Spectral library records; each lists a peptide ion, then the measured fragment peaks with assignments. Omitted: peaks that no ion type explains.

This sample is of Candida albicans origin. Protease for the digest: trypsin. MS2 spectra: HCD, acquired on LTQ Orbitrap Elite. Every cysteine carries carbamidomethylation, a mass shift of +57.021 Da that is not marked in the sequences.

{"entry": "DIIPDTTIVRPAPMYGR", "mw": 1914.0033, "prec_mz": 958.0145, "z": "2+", "mzs": [681.38, 900.50, 229.12, 201.12, 787.42, 791.39, 1556.80, 175.12, 949.50, 136.08, 949.01, 1029.54, 779.41, 778.90, 843.96, 213.09, 930.47, 112.09, 1124.64, 314.14, 1573.82, 528.27, 623.30, 342.21, 1345.71, 1344.71, 415.18, 606.28, 1243.66, 1142.62, 774.37, 232.14], "intensities": [1000, 600, 479, 327, 326, 294, 242, 231, 213, 107, 105, 99, 85, 79, 70, 69, 67, 66, 65, 61, 56, 54, 51, 47, 46, 45, 45, 40, 39, 37, 35, 35], "assignment": ["y12^2+", "y16^2+", "b2", "a2", "y14^2+", "y7", "y14-17", "y1", "prec-17^2+", "imm(Y)", "prec-18^2+", "y9-17", "y14-17^2+ isotope", "y14-17^2+", "y15^2+", "int PD", "y8-17", "imm(R-17)", "b10", "int PDT", "y14", "int PDTTI", "y5", "b3", "y12-17 isotope", "y12-17", "int PDTT", "y5-17", "y11-17", "y10-17", "y7-17", "y2"]}
Assignment confidence: very strong, 99%